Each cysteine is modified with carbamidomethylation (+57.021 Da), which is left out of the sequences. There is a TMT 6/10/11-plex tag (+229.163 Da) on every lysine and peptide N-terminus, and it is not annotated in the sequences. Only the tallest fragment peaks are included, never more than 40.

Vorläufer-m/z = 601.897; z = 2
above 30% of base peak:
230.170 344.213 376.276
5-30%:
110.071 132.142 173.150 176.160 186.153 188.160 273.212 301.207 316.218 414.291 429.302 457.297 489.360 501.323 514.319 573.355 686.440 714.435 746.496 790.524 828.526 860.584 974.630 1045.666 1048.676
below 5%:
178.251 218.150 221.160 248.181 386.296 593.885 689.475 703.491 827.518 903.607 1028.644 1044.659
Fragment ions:
  376.276 y1
  489.360 y2
  689.475 y4
  746.496 y5
  344.213 b1
  457.297 b2
  514.319 b3
  714.435 b5
  827.518 b6
  316.218 a1
  429.302 a2
  686.440 a5
  230.170 tag ion
ID: NLGSLLK
Assignment confidence: about even, 60%
Measured neutral mass: 1201.779 Da

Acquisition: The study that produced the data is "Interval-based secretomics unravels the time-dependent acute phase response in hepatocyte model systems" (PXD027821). Material from Homo sapiens was analysed. The proteins had been digested by trypsin. Recorded on Q Exactive.